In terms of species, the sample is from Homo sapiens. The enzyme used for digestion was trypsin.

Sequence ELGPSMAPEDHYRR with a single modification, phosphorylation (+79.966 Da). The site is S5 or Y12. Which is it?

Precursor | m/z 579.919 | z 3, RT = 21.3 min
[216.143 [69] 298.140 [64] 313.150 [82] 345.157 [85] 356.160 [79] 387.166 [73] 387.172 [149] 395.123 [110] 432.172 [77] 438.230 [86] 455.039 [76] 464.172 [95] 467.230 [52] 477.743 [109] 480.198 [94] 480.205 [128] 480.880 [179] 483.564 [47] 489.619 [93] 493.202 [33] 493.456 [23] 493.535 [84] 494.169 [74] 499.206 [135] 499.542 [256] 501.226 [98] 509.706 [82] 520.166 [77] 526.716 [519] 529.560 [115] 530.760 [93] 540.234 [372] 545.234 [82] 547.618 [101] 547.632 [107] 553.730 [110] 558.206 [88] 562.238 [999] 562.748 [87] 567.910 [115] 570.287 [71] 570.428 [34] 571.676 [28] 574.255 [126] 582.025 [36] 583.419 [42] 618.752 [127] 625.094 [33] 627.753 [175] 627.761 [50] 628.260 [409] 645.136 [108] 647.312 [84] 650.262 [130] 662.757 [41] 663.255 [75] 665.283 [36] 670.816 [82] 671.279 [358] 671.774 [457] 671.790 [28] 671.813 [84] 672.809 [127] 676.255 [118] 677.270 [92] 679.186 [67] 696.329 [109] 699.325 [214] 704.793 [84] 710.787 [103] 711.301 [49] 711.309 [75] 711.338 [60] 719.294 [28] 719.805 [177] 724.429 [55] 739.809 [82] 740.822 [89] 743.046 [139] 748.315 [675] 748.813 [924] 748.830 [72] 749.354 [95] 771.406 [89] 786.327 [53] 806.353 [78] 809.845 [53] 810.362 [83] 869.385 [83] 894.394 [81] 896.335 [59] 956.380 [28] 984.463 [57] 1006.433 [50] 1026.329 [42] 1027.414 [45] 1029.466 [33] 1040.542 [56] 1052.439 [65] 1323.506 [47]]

What is seen for y_7^2 at 526.716, y_8^2 at 562.238 and y_3 at 574.255 fits Y12 and does not fit S5. The site of modification is Y12; the peptide is ELGPSMAPEDHY[Phospho]RR.

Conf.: confident
Annotation: 574.255: y_3, 711.309: y_4, 356.160: y_4^2, 1052.439: y_7, 526.716: y_7^2, 562.238: y_8^2, 627.761: y_9^2, 671.279: y_10^2, 719.805: y_11^2, 480.205: y_11^3, 748.315: y_12^2, 553.730: y_8-17^2, 618.752: y_9-18^2, 662.757: y_10-17^2, 710.787: y_11-18^2, 711.301: y_11-17^2, 739.809: y_12-17^2, 894.394: b_9-18, 869.385: p^2, 298.140: internal-APE, 387.172: internal-PSMA, 748.813: y_12^2 isotope